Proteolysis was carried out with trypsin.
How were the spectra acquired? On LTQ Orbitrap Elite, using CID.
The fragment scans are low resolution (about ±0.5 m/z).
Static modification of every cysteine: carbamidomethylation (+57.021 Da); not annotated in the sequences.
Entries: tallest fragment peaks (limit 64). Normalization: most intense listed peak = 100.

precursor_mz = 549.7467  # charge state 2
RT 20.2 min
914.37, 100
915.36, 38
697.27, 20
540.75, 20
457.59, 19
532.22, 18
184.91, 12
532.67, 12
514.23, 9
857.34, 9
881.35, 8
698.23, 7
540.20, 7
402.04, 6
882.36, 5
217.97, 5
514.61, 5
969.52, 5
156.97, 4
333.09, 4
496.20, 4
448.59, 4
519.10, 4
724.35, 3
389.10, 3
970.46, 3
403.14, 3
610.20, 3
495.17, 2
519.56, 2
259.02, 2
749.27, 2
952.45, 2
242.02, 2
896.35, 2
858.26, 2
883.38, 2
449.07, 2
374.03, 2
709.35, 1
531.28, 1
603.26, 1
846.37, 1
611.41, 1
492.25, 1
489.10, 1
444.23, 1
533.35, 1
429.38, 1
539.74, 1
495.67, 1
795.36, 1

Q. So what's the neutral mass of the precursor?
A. From (m/z − 1.00728) × 2 we get 1097.479 Da.

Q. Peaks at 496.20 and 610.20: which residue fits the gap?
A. A gap of 114.00 fits asparagine (N), residue mass 114.04.

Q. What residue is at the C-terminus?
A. K, that is, lysine.

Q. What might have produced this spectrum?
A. AIGCSNYDAK
Estimated confidence: 0.99
Also possible: none found

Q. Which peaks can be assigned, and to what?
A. a2 at 156.97, b2 at 184.91, y2 at 217.97, b3 at 242.02, y3 at 333.09, b4 at 402.04, y8-H2O^2 at 448.59, y8^2 at 457.59, y4 at 496.20, y9^2 at 514.23, precursor-H2O^2 at 540.75, b6 at 603.26, y5 at 610.20, y6 at 697.27, y6 isotope at 698.23, b7-NH3 at 749.27, y7 at 857.34, y7 isotope at 858.26, b8 at 881.35, b8 isotope at 882.36, y8-H2O at 896.35, y8 at 914.37, y8 isotope at 915.36, b9 at 952.45

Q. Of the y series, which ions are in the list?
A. y2, y3, y4, y5, y6, y7, y8 and y9.

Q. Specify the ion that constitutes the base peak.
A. The ion observed at m/z 914.37 is y8. It represents the last 8 residues (GCSNYDAK), charge 1+.

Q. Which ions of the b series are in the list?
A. b2, b3, b4, b6, b8 and b9.